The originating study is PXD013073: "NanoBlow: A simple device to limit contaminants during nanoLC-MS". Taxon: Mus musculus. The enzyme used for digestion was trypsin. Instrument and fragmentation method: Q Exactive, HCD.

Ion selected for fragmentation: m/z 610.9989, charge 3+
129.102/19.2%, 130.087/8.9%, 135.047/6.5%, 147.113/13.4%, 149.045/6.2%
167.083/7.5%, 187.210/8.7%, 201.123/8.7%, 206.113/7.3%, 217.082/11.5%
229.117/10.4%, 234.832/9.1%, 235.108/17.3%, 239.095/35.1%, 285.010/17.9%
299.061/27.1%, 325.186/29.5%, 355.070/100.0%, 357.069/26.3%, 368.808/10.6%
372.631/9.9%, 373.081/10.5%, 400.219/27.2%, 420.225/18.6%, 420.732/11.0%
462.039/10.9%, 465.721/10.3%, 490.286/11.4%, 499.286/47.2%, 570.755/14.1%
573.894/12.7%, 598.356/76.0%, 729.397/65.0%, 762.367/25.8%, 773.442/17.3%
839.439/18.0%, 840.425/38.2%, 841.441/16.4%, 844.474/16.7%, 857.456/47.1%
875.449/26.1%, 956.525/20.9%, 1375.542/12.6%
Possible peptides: {"LGFSEVELVQMVVD(-18.01)GVK": "fairly high, 85%", "other": "very low, 15%"}
Molecular formula: C83H135N19O25S | Monoisotopic mass: 1829.9597 Da | Share of listed intensity explained: 53% | Cleavages seen: 8 of 16 | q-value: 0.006 | Protein's organism: Mus musculus | Neutral mass: 1829.975 Da | Stretches of unproven order: L1-E7, D14-V16
Fragment matches: 129.102 = y1-H2O; 130.087 = y1-NH3; 147.113 = y1; 201.123 = internal EV-CO; 217.082 = internal SE; 229.117 = internal EV; 235.108 = internal FS; 400.219 = y4; 420.225 = y8-H2O^2+; 499.286 = y5; 598.356 = y6; 729.397 = y7; 762.367 = b7; 839.439 = y8-H2O; 840.425 = y8-NH3; 857.456 = y8; 875.449 = b8; 956.525 = y9